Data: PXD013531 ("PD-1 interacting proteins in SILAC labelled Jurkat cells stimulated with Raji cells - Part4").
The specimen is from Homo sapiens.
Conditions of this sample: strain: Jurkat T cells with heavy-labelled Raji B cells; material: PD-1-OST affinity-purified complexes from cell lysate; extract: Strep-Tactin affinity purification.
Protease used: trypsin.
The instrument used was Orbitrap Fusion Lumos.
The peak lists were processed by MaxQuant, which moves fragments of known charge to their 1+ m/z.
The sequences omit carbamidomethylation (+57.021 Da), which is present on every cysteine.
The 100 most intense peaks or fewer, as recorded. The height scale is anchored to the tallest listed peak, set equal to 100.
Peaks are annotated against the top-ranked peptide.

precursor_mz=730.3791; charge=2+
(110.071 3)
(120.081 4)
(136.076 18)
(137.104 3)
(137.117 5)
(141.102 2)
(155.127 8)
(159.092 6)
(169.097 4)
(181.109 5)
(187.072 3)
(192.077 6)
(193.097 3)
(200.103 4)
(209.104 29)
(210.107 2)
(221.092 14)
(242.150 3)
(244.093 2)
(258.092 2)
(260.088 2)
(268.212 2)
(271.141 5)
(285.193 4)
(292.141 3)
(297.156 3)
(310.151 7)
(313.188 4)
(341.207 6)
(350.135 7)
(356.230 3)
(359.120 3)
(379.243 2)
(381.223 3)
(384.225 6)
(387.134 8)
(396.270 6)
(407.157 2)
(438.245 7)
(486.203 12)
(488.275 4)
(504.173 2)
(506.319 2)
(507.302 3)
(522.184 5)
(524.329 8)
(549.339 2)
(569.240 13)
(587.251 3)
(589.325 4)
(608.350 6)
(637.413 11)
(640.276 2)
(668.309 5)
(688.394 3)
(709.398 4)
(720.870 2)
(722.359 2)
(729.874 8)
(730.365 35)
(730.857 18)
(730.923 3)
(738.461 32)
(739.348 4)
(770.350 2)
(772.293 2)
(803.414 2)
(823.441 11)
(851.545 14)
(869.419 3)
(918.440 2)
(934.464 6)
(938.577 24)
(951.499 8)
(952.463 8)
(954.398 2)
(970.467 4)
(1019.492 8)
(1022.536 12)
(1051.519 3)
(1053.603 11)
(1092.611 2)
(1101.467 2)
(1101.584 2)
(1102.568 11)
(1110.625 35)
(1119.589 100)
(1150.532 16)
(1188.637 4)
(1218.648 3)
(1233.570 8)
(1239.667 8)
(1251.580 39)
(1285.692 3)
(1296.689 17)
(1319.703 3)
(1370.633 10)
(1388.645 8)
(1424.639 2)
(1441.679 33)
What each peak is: 136.08 is imm. Y, 137.12 is y1-H2O+, 155.13 is y1+, 193.10 is a2+, 221.09 is b2+, 244.09 is int. GEG, 260.09 is int. GDS, 268.21 is y2+, 350.14 is b3+, 359.12 is int. GEGD, 379.24 is y3-NH3+, 396.27 is y3+, 407.16 is b4+, 504.17 is b5-H2O+, 506.32 is y4-H2O+, 507.30 is y4-NH3+, 522.18 is b5+, 524.33 is y4+, 637.41 is y5+, 738.46 is y6+, 851.55 is y7+, 938.58 is y8+, 1053.60 is y9+, 1092.61 is y10-H2O+, 1110.63 is y10+, 1239.67 is y11+, 1296.69 is y12+
Top hit: YGEGDSLTLQQLK[Label:13C(6)15N(2)]
How sure: high, 99%
Modified residues: a heavy SILAC label on K13
Elemental formula: C57[13C]6H102N14[15N]2O23
Theoretical neutral mass: 1458.7446 Da
Explained intensity: 30%